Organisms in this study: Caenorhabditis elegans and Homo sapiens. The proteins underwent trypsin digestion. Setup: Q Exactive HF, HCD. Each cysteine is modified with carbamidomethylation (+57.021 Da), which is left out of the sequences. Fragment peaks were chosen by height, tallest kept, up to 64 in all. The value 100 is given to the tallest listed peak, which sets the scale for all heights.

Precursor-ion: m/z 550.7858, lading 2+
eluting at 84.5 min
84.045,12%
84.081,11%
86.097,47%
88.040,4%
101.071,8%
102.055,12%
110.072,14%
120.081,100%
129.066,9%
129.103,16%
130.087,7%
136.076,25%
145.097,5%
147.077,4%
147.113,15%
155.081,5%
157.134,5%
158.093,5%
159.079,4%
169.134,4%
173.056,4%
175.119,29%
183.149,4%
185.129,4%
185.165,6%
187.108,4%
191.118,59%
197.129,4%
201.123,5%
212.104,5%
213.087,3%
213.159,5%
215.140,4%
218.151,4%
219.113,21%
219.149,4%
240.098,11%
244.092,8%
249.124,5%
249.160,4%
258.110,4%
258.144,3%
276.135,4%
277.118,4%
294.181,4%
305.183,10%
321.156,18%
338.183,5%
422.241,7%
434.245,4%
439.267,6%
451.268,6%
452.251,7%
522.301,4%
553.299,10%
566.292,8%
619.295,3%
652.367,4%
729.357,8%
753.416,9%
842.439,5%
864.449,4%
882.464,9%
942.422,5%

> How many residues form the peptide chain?
10 residues long.

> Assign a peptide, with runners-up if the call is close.
AFETVTFSAK (prob. 0.99)

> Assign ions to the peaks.
84.05 Imm-E-H2O | 84.08 Imm-K-NH3 | 102.06 Imm-E | 120.08 Imm-F | 129.10 y1-H2O | 130.09 y1-NH3 | 147.11 y1 | 159.08 internal SA | 191.12 a2 | 201.12 y2-NH3 | 218.15 y2 | 219.11 b2 | 249.12 internal TF | 277.12 internal FE | 305.18 y3 | 434.25 y4-H2O | 452.25 y4 | 553.30 y5 | 652.37 y6 | 753.42 y7 | 864.45 y8-H2O | 882.46 y8

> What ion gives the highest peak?
The peak at m/z 120.081 is the ion Imm-F, which here means the immonium ion of phenylalanine.